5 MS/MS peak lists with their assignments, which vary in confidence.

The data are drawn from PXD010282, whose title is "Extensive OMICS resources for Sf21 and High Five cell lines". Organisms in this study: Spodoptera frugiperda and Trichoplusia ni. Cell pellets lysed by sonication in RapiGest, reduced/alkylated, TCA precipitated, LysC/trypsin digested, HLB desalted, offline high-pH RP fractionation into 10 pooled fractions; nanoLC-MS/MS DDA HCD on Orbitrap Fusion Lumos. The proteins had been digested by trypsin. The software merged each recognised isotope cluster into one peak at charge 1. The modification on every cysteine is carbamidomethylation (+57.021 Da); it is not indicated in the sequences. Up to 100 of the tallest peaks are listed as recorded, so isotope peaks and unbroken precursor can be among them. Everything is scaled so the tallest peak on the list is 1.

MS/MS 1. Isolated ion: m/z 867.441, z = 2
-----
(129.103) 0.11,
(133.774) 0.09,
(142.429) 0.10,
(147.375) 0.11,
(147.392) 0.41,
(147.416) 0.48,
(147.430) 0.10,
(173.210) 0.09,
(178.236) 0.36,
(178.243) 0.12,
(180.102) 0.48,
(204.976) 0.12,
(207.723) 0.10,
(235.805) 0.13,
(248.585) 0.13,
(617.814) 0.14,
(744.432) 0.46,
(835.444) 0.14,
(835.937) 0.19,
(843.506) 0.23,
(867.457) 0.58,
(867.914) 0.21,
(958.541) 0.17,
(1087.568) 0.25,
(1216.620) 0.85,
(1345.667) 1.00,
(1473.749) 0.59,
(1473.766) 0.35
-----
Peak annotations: 744.432 (y8), 843.506 (y9 +V), 958.541 (y10 +D), 1087.568 (y11 +E), 1216.620 (y12 +E), 1345.667 (y13 +E), 1473.749 (y14 +K), 835.444 (p-CH4SO^2)
ID: IM[+15.9949]KEEEDVSAGVAAIR (90%)

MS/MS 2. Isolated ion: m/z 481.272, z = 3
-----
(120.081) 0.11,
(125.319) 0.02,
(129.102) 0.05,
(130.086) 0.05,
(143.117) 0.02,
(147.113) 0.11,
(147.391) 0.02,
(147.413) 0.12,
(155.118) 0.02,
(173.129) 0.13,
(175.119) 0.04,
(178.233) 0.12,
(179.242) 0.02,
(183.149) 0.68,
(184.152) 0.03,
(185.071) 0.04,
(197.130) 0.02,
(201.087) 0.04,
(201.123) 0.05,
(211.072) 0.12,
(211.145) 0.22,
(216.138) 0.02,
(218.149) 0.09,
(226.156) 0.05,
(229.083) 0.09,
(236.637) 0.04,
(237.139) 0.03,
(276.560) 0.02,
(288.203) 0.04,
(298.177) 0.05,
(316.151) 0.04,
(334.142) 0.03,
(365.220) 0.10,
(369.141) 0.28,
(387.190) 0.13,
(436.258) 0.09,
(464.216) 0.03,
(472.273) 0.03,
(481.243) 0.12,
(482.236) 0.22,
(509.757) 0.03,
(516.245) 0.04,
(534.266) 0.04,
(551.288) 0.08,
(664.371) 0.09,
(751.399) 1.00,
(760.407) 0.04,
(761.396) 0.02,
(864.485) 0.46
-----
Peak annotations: no ion series assigned
ID: not identified

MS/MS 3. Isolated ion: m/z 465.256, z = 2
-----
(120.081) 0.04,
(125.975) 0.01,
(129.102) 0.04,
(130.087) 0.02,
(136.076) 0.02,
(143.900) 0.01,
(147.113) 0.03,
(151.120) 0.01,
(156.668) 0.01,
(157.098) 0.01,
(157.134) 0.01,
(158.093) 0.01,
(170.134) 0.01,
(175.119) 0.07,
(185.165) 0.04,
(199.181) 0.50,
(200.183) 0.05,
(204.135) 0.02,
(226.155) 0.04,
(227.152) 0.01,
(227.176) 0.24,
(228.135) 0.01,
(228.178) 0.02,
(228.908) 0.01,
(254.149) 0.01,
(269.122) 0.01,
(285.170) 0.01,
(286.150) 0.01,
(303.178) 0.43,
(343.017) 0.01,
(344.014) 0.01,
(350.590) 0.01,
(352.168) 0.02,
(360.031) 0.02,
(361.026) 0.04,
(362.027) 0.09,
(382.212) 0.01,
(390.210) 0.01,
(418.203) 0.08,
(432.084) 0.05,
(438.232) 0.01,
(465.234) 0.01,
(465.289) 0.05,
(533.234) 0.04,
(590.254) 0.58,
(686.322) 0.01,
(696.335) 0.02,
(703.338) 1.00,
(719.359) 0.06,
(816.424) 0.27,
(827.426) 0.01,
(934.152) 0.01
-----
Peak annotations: 175.119 (y1 +R), 303.178 (y2 +Q), 418.203 (y3 +D), 533.234 (y4 +D), 590.254 (y5 +G), 703.338 (y6 +I), 816.424 (y7 +L), 227.176 (b2 +IL), 158.093 (y1-NH3), 286.150 (y2-NH3), 199.181 (a2), 200.183 (a2 iso1), 228.178 (b2 iso1)
ID: ILIGDDQR (99%)

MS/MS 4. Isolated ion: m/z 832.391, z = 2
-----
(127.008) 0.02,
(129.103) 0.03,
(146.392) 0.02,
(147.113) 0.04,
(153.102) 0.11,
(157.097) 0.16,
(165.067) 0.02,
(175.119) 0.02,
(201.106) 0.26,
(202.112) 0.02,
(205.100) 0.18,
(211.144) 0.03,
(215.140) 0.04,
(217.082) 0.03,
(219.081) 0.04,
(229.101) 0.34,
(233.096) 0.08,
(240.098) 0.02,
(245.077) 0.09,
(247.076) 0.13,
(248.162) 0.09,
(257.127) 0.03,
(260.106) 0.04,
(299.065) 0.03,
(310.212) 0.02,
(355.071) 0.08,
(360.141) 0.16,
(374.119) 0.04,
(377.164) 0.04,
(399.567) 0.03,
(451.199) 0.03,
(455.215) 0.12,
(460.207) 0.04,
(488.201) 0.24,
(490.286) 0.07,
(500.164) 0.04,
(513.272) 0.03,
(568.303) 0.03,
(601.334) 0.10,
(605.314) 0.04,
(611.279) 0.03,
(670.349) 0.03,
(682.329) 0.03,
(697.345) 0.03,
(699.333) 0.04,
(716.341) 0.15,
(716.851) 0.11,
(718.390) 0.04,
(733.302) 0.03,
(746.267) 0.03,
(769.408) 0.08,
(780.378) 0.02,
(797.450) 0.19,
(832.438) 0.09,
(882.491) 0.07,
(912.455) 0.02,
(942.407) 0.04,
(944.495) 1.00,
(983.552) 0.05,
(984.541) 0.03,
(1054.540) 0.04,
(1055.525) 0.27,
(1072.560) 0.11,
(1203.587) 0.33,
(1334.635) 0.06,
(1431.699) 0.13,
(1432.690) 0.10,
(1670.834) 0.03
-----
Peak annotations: 147.113 (y1 +K), 248.162 (y2 +T), 490.286 (y4 +IE), 605.314 (y5 +D), 718.390 (y6 +L), 944.495 (y8 +PE), 1072.560 (y9 +Q), 1203.587 (y10 +M), 1334.635 (y11 +M), 1431.699 (y12 +P), 716.341 (y12^2), 233.096 (b2 +TM), 129.103 (y1-H2O), 1054.540 (y9-H2O), 1055.525 (y9-NH3), 205.100 (a2), 201.106 (int. MP-CO), 229.101 (int. MP), 260.106 (int. MQ), 360.141 (int. MPM), 455.215 (int. PELD), 488.201 (int. PMMQ), 568.303 (int. PELDI), 697.345 (int. PELDIE), 1432.690 (y12 iso1)
ID: TMPMMQPELDIETK (99%)

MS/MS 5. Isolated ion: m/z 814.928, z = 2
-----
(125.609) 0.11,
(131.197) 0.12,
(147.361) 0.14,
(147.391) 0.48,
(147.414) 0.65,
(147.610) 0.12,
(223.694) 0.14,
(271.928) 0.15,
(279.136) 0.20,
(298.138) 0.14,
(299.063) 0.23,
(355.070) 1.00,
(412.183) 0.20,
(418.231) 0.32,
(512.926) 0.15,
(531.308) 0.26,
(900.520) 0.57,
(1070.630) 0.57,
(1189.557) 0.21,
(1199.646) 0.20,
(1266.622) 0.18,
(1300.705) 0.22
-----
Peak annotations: 900.520 (y8), 1070.630 (y10 +VA), 1199.646 (b11), 412.183 (b4-H2O)
ID: LNDSEVALPIFDPAK (50%)